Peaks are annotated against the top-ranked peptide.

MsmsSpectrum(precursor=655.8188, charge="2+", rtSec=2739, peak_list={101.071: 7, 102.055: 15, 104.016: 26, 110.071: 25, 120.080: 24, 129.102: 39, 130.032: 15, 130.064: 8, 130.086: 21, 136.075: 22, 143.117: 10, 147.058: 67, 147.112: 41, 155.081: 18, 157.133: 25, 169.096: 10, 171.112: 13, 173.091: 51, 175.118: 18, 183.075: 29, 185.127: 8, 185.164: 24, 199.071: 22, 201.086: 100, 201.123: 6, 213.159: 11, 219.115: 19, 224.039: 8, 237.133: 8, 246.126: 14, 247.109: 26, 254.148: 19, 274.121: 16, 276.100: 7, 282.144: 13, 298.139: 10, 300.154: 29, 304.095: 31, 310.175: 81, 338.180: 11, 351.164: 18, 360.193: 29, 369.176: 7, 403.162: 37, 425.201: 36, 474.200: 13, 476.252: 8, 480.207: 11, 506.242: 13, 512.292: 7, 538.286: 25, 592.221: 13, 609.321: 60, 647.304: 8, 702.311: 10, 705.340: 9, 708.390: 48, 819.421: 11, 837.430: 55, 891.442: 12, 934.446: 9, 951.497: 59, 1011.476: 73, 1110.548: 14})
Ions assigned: {"y1 +K": 147.112, "y2 +Y": 310.175, "y3 +D": 425.201, "y4 +L": 538.286, "y5 +A": 609.321, "y6 +V": 708.390, "y7 +E": 837.430, "y8 +C(+71.04)": 1011.476, "y8++": 506.242, "y9 +V": 1110.548, "b2 +EA": 201.086, "b3 +V": 300.154, "b4 +C(+71.04)": 474.200, "b6 +EV": 702.311, "y1-H2O": 129.102, "y1-NH3": 130.086, "y7-H2O": 819.421, "b2-H2O": 183.075, "b3-H2O": 282.144, "a1": 102.055, "a2": 173.091, "parent-NH3++": 647.304, "internal AV-CO": 143.117, "internal AL-CO": 157.133, "internal AV": 171.112, "internal AL": 185.127, "internal VC(+71.04)-CO": 246.126, "internal VC(+71.04)": 274.121, "internal C(+71.04)E-CO": 276.100, "internal C(+71.04)E": 304.095, "internal VC(+71.04)E": 403.162, "Imm-Y": 136.075}
Matches:
1. EAVC(+71.04)EVALDYK, very high, 99%
Elemental formula: C57H91N13O20S
Theoretical neutral mass: 1309.6224 Da
Explained intensity: 63%
Backbone bonds with an ion: 9 of 10
From protein: Spectrin beta chain, non-erythrocytic 1 (SPTBN1, Q01082)
Protein positions: 2259-2269
Neutral mass: 1309.623 Da
Stretches of unproven order: E1-A2

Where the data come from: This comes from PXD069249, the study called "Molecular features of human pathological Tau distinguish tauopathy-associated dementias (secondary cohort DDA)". The sample was prepared from Homo sapiens. Pathological Tau was isolated from post-mortem brain tissue of people with different tauopathies to find disease-specific molecular features. This subset compares progressive supranuclear palsy, corticobasal degeneration and Pick's disease in one brain region (Brodmann area 39). Cleavage enzyme: trypsin. Note that the data were acquired on Q Exactive HF with HCD fragmentation.